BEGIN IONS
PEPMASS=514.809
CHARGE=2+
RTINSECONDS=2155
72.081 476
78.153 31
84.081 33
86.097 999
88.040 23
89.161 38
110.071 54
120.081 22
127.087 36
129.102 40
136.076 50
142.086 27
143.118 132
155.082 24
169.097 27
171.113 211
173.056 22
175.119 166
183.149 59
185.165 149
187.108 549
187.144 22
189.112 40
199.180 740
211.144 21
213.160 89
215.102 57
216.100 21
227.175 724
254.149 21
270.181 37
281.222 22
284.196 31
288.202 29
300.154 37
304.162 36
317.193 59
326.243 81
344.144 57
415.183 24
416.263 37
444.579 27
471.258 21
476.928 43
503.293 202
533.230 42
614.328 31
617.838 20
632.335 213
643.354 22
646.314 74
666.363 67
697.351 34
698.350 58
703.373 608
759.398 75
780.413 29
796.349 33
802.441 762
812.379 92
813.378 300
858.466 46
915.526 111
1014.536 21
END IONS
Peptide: ILVAESVAAR
Conf.: confident
Elemental formula: C45H81N13O14 | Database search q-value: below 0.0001 | Protein's organism: Paracoccus denitrificans | Measured neutral mass: 1027.603 Da | Order not fixed by the main ion series: none
What each peak is: y1 +R (175.119), y3 +AA (317.193), y4 +V (416.263), y5 +S (503.293), y6 +E (632.335), y7 +A (703.373), y8 +V (802.441), y9 +L (915.526), b2 +IL (227.175), b3 +V (326.243), y6-H2O (614.328), a2 (199.180), int(VA-CO) (143.118), int(SV-H2O) (169.097), int(VA) (171.113), int(LV-CO) (185.165), int(SV) (187.108), int(LV) (213.160), int(LVA) (284.196), int(VAE) (300.154), Imm-V (72.081), Imm-L/I (86.097)

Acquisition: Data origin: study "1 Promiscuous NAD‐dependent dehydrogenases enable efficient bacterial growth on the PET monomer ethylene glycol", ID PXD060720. The origin of the sample is Paracoccus denitrificans SD1. Experimental condition: material: cells. Digestion: trypsin. The mass spectrometer used was Orbitrap Exploris 480, with HCD as the fragmentation method.